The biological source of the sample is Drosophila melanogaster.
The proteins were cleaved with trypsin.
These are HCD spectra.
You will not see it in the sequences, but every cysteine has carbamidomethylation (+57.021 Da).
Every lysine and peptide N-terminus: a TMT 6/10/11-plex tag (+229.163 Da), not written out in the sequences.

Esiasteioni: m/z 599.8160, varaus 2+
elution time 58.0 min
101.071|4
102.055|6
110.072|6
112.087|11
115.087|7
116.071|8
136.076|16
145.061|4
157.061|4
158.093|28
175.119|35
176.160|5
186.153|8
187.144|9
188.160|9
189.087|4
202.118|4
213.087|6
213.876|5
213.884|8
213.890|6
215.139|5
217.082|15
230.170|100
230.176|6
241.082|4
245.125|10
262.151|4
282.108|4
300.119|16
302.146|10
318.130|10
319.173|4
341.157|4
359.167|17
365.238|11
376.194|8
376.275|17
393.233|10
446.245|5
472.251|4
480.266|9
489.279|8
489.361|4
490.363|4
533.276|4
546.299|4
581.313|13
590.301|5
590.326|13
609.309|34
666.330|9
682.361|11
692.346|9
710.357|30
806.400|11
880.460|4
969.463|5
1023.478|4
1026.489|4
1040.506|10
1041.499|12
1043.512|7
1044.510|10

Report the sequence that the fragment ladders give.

The precursor ion (m/z 599.8160, charge 2+) has a neutral mass of 1197.617 Da.

Reading from the C-terminal end, the y series starts at water plus a proton (19.018):
y1 175.119: +156.101 = R
y2 262.151: +87.032 = S
y3 319.173: +57.022 = G
y4 376.194: +57.021 = G
y5 489.279: +113.085 = L/I
y6 590.326: +101.047 = T
y8 806.400: +216.074 = maybe D + T, or E + S; order not shown
From the last y ion up to MH+: 392.22 = Y with the terminal +229.16

The b series goes from the N-terminus, and its starting value is a proton (1.007):
b1 393.233: +392.226 = Y with the terminal +229.16
b2 480.266: +87.033 = S
b3 609.309: +129.043 = a gap consistent with E
b4 710.357: +101.048 = T
b6 880.460: +170.103 = maybe A + V, or G + L/I; order not shown
Gap between the last b ion and the whole peptide (MH+, less water): 300.15 = an unread stretch

From these steps alone: YS[129.043]TLGGSR. Mass does not tell L from I, so L stands for either.

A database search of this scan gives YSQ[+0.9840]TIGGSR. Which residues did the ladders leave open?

Q[+0.9840] weighs 129.043, for the gap of 129.043.
The whole peptide comes to 1197.619 Da, against 1197.617 measured.

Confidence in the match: 0.99
Assigned peaks:
ion	m/z
whole tag	230.170
y1	175.119
b3	609.309
b4	710.357
y1-NH3	158.093
y4-NH3	359.167
immonium Y	136.076
int SQ[+0.9840]T-H2O	300.119
int SQ[+0.9840]	217.082
y6	590.326
a3	581.313
y8	806.400
a4	682.361
a1	365.238
immonium R-NH3	112.087
b1	393.233
int SQ[+0.9840]T	318.130
y2-NH3	245.125
y3-NH3	302.146
b2	480.266
int TI-CO	187.144
b4-H2O	692.346
y5	489.279
y4	376.194
int TI	215.139
y5-NH3	472.251
int GS	145.061
int SQ[+0.9840]-CO	189.087
y3	319.173
b6	880.460
y2	262.151